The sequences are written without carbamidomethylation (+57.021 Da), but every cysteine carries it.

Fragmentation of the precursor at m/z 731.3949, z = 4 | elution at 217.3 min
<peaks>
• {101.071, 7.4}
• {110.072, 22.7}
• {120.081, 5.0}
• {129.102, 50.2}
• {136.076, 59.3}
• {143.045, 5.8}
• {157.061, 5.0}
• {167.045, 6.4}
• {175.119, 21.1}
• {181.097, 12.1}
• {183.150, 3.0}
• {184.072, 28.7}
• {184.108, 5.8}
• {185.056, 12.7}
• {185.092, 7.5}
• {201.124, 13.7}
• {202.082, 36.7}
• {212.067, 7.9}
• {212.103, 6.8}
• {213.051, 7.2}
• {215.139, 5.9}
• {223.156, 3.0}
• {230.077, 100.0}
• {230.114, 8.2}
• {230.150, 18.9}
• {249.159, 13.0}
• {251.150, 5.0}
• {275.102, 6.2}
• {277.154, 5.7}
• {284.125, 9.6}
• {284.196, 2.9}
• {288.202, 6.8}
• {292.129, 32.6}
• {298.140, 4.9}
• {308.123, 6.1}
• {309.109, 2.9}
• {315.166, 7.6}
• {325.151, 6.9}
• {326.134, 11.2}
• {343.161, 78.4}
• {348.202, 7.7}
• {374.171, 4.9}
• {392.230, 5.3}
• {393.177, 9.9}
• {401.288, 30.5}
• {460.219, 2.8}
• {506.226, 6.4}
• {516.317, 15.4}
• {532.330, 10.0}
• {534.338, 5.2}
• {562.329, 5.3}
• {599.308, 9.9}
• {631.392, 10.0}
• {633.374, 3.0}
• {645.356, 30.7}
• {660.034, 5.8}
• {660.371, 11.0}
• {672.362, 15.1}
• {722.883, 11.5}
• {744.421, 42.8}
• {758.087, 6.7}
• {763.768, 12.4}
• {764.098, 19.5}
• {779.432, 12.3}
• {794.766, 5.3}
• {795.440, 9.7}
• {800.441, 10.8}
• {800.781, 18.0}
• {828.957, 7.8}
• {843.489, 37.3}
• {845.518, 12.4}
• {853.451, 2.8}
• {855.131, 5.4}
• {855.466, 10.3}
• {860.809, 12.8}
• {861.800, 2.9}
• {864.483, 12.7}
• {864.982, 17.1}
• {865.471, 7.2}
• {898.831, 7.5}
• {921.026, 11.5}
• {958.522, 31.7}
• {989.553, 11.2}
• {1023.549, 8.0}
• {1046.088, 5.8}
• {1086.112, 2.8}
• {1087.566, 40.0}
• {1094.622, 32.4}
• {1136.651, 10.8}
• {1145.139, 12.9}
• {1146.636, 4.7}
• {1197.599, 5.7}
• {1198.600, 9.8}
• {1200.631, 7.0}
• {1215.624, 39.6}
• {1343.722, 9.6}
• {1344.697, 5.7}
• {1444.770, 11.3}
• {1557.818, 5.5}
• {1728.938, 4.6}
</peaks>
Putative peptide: NDLYQTPLHLAVITKQEDVVEDLLR (high, 99%)
Mods: none
Calculated monoisotopic mass: 2921.5498 Da
Error: +0.2 ppm
Taxon: Homo sapiens
Stretches of unproven order: N1-D2
What each peak is:
101.071 → immonium Q
110.072 → immonium H
136.076 → immonium Y
175.119 → y1
202.082 → a2
212.067 → b2-18
212.103 → int. QT-18
213.051 → b2-17
215.139 → int. IT
223.156 → int. LH-28
230.077 → b2
230.114 → int. QT
230.150 → int. TK
249.159 → int. LY-28
251.150 → int. LH
277.154 → int. LY
284.196 → int. LAV
288.202 → y2
292.129 → int. YQ
315.166 → a3
325.151 → b3-18
326.134 → b3-17
343.161 → b3
348.202 → int. PLH
393.177 → int. YQT
401.288 → y3
506.226 → b4
516.317 → y4
599.308 → y10-18^2
631.392 → int. PLHLAV
645.356 → y5
660.034 → y17^3
660.371 → y17^3 M+1
672.362 → y11^2
722.883 → y12^2
744.421 → y6
763.768 → y20^3
764.098 → y20^3 M+1
779.432 → y13^2
828.957 → y14^2
843.489 → y7
855.466 → y15-18^2
860.809 → y22^3
864.483 → y15^2
864.982 → y15^2 M+1
921.026 → y16^2
958.522 → y8
989.553 → y17^2
1046.088 → y18^2
1086.112 → y19-17^2
1087.566 → y9
1094.622 → y19^2
1136.651 → y20-17^2
1145.139 → y20^2
1197.599 → y10-18
1198.600 → y10-17
1215.624 → y10
1343.722 → y11
1444.770 → y12

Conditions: organism=Homo sapiens. Recorded for this sample: material: peripheral blood mononuclear cells; treatment: inflammatory stimulation plus dexamethasone; extract: cytoplasmic proteins. The protease used was trypsin. Fragmentation by HCD.